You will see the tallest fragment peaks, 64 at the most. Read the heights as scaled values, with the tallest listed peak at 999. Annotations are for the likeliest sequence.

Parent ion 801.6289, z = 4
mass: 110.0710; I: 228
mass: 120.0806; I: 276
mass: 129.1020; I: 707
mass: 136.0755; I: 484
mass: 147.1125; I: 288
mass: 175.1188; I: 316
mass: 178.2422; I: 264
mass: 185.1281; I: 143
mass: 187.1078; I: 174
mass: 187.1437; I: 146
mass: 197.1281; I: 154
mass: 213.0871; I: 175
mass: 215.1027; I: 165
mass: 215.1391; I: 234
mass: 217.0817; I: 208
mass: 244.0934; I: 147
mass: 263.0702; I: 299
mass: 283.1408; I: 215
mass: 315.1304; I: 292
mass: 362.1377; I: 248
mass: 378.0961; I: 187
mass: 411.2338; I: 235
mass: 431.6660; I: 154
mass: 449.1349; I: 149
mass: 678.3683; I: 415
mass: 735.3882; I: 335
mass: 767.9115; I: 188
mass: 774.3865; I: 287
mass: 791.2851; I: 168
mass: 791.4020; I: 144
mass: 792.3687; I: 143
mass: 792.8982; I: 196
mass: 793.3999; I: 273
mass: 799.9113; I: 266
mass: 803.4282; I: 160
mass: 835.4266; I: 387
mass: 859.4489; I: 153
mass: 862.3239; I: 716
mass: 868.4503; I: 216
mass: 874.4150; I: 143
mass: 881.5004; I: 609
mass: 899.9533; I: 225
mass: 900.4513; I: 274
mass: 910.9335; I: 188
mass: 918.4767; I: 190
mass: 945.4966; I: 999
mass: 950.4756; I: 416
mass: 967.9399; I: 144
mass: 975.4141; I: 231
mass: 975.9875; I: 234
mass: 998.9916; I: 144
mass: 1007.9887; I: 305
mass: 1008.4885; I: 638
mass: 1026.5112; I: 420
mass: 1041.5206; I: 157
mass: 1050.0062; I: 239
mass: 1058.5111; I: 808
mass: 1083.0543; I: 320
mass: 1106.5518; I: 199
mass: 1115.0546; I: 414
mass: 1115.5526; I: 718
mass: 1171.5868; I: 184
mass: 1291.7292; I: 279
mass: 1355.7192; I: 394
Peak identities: 175.1188 y(1) +R | 945.4966 y(7) | 1355.7192 y(11) | 678.3683 y(11)++ | 735.3882 y(12)++ +N | 799.9113 y(13)++ +E | 835.4266 y(14)++ +A | 899.9533 y(15)++ +E | 950.4756 y(16)++ +T | 1007.9887 y(17)++ +D | 1058.5111 y(18)++ +T | 1115.0546 y(19)++ +L | 1171.5868 y(20)++ +L | 215.1027 b(2) +VD | 362.1377 b(3) +M(+15.99) | 791.2851 b(7) | 862.3239 b(8) +A | 975.4141 b(9) +L | 881.5004 y(7)-CH4SO | 1291.7292 y(11)-CH4SO | 767.9115 y(13)-CH4SO++ | 791.4020 y(13)-NH3++ | 803.4282 y(14)-CH4SO++ | 918.4767 y(16)-CH4SO++ | 975.9875 y(17)-CH4SO++ | 998.9916 y(17)-H2O++ | 1026.5112 y(18)-CH4SO++ | 1050.0062 y(18)-NH3++ | 1083.0543 y(19)-CH4SO++ | 1106.5518 y(19)-NH3++ | 187.1078 a(2) | 185.1281 internal AL | 187.1437 internal LT-CO | 197.1281 internal LT-H2O | 215.1391 internal LT | 217.0817 internal TD | 244.0934 internal EN | 263.0702 internal DM(+15.99) | 283.1408 internal PNA | 315.1304 internal AEN | 378.0961 internal DM(+15.99)D | 411.2338 internal PNAK | 449.1349 internal DM(+15.99)DA | 110.0710 immonium H | 136.0755 immonium Y | 900.4513 y(15)++ 13C | 1008.4885 y(17)++ 13C | 1115.5526 y(19)++ 13C
Suggested sequence: VDM(+15.99)DAENALLTDTEAENPNAKPHIM(+15.99)YLR
Estimated confidence: 0.99
Mods: oxidation on M3 and oxidation on M25 | Elemental formula: C135H215N37O49S2 | Monoisotopic mass: 3202.4911 Da | Precursor error: -1.4 ppm | Intensity explained: 80% | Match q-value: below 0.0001 | Measured neutral mass: 3202.486 Da

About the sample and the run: Organism: Prevotella intermedia ATCC 25611 = DSM 20706. The sample: strain: ATCC 25611; medium: brain-heart infusion and tryptic soy broth with hemin, vitamin K and cysteine; time: 24 h growth. The peptides result from digestion with trypsin. What were the spectra measured on? Orbitrap Fusion Lumos.